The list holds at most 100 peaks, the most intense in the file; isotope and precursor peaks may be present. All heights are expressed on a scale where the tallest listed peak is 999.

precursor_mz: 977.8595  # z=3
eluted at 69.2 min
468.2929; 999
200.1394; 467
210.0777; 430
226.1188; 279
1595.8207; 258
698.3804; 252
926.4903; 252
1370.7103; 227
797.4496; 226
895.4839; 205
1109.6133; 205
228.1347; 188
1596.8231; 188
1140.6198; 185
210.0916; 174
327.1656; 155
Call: NIPIKDLNVDITPQTETLEVTEPPVR (prob. 90%)
PTMs: none | Chemical formula: C129H215N33O44 | Precursor mass error: -1.2 ppm | Source protein: Electron transfer flavoprotein subunit beta (etfb-1, Q9TXI4) | Residues: 206-231 | Measured neutral mass: 2930.557 Da
Labelled peaks: a(2)+ (200.14) | int PQ (226.12) | b(2)+ (228.13) | int TPQ (327.17) | y(4)+ (468.29) | y(6)+ (698.38) | y(7)+ (797.45) | y(8)+ (926.49) | y(10)+ (1140.62) | y(12)+ (1370.71) | y(14)+ (1595.82) | y(14)+ isotope (1596.82)

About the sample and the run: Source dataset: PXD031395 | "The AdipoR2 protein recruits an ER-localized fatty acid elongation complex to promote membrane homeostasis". The study's record names Caenorhabditis elegans and Homo sapiens. The sample: material: whole worms; genotype: HA::PAQR-2 (endogenous tag); extract: anti-HA immunoprecipitate; method: Q Exactive HF, HCD. Digestion was done with trypsin. The fragments were produced by HCD.